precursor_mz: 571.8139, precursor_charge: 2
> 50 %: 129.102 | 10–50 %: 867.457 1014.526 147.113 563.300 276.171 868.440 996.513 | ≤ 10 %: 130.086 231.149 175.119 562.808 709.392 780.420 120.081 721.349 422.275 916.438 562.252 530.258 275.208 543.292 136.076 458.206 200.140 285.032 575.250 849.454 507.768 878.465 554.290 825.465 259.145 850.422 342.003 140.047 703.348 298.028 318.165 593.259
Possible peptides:
* KFSAGTEFKK (0.99)
Modified residues: none | Chemical formula: C53H83N13O15 | Monoisotopic mass: 1141.6132 Da | Explained intensity: 76% | Cleavages seen: 7 of 9 | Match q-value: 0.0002 | Protein's organism: Stylophora pistillata
Ion assignments: [(120.081, "imm F"), (129.102, "y1-H2O"), (130.086, "y1-NH3"), (147.113, "y1"), (259.145, "b2-NH3"), (275.208, "y2"), (276.171, "b2"), (422.275, "y3"), (507.768, "y9^2"), (562.808, "parent-H2O^2"), (563.300, "parent-NH3^2"), (703.348, "b7-H2O"), (709.392, "y6"), (721.349, "b7"), (780.420, "y7"), (849.454, "y8-H2O"), (850.422, "b8-H2O"), (867.457, "y8"), (996.513, "b9"), (1014.526, "y9")]

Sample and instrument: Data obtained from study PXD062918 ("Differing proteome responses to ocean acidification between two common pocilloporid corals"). Organism of origin: Stylophora pistillata. Sample conditions: material: whole body tissue; treatment: seawater pCO2 ~940 ppm; time: 62 days; medium: seawater at 28 C; method: Q Exactive HF, label-free. The protein sample was treated with trypsin for digestion. Fragmentation was carried out by HCD.